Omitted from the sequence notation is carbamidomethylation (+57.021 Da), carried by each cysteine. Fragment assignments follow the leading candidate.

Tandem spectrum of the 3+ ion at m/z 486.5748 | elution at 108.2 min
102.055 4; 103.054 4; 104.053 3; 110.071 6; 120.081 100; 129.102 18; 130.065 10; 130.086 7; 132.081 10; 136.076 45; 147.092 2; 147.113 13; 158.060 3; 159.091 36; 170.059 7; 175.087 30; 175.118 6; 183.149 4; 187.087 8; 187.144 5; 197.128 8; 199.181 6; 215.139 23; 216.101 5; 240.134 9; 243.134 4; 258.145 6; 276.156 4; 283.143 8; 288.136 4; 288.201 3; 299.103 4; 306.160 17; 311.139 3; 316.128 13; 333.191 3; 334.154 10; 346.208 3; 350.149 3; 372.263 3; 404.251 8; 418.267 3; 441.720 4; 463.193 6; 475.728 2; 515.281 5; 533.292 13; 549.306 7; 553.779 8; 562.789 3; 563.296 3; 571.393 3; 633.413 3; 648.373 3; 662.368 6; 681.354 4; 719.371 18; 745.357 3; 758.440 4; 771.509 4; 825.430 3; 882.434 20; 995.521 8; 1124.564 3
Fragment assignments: 147.113: y1 +K, 276.156: y2 +E, 404.251: y3 +K, 533.292: y4 +E, 719.371: y5 +W, 882.434: y6 +Y, 441.720: y6(2+), 995.521: y7 +I, 1124.564: y8 +E, 562.789: y8(2+), 334.154: b2 +FW, 463.193: b3 +E, 129.102: y1-18, 130.086: y1-17, 258.145: y2-18, 515.281: y4-18, 553.779: y8-18(2+), 306.160: a2, 215.139: internal-EI-28, 243.134: internal-EI, 288.136: internal-WE-28, 316.128: internal-WE, 350.149: internal-YW, 102.055: imm. E, 120.081: imm. F, 136.076: imm. Y, 159.091: imm. W, 563.296: y8(2+) 13C
What it could be:
  FWEIYWEKEK, probability 99%
Elemental formula: C73H96N14O18
Calculated monoisotopic mass: 1456.7027 Da
Precursor error: -0.1 ppm
Bonds covered: 8 of 9
Protein match: Calcium homeostasis modulator protein 6 (Calhm6, Q8C9E8)
Protein positions: 207-216
Neutral mass: 1456.703 Da
Stretches of unproven order: F1-W2

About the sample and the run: The specimen is from Mus musculus. The sample: genotype: wild type; material: spleen; extract: integral membrane fraction (carbonate-extracted); time: adult. Digestion protease: trypsin.